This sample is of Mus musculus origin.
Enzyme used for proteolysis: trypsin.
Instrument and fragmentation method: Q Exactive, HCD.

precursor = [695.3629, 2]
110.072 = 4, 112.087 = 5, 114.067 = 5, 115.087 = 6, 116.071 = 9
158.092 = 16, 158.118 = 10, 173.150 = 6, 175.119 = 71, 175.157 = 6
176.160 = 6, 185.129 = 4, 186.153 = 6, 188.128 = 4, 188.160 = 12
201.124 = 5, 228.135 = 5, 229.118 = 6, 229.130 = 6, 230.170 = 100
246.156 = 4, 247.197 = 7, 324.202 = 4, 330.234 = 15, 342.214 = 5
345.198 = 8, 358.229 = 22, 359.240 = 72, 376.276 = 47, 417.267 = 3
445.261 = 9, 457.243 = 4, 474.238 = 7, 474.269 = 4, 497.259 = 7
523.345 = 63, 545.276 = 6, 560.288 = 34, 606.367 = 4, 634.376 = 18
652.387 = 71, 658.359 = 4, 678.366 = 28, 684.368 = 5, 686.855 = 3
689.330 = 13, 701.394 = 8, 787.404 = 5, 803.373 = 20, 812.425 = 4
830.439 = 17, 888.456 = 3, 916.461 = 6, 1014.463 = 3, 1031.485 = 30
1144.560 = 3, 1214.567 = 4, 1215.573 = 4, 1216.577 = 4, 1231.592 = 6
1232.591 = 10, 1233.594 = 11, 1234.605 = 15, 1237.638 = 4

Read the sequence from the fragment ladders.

Precursor record: m/z 695.3629 | charge 2+ | neutral mass 1388.711 Da.

Here is the y series, read from the C-terminus and starting from water plus a proton (19.018):
y1 175.119: +156.101 = R
y2 246.156: +71.037 = A
y3 359.240: +113.084 = L/I
y4 474.269: +115.029 = D
y6 701.394: +227.125 = maybe A + R, or L/I + N, or Q + V; order not shown
y7 830.439: +129.045 = E
Intact peptide (MH+) less the final y ion: 559.28 = residues not identified by this step

We read the b series from the N-terminus, starting from a proton (1.007):
b1 358.229: +357.222 = Q with the terminal +229.16
b2 445.261: +87.032 = S
b3 560.288: +115.027 = D
b4 689.330: +129.042 = E
b5 803.373: +114.043 = N
b6 916.461: +113.088 = L/I
b7 1031.485: +115.024 = D
b8 1144.560: +113.075 = L/I
Interval from the last b ion to the full peptide (MH+ less H2O): 227.15 = maybe A + R; order not shown

The peptide in the match is (tmt)-QSDENLDLAR, at 1388.710 Da by calculation. Telling L from I takes more than these masses.

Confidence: 0.99
Annotation:
112.087,R-NH3 immonium
158.092,y1-NH3
175.119,y1
185.129,int(LA)
201.124,int(LD-CO)
228.135,int(NL)
229.118,int(LD)
229.130,y2-NH3
230.170,intact tag
246.156,y2
330.234,a1
342.214,y3-NH3
358.229,b1
359.240,y3
417.267,a2
445.261,b2
457.243,y4-NH3
474.269,y4
560.288,b3
684.368,y6-NH3
686.855,parent-NH3++
689.330,b4
701.394,y6
803.373,b5
812.425,y7-H2O
830.439,y7
916.461,b6
1014.463,b7-NH3
1031.485,b7
1144.560,b8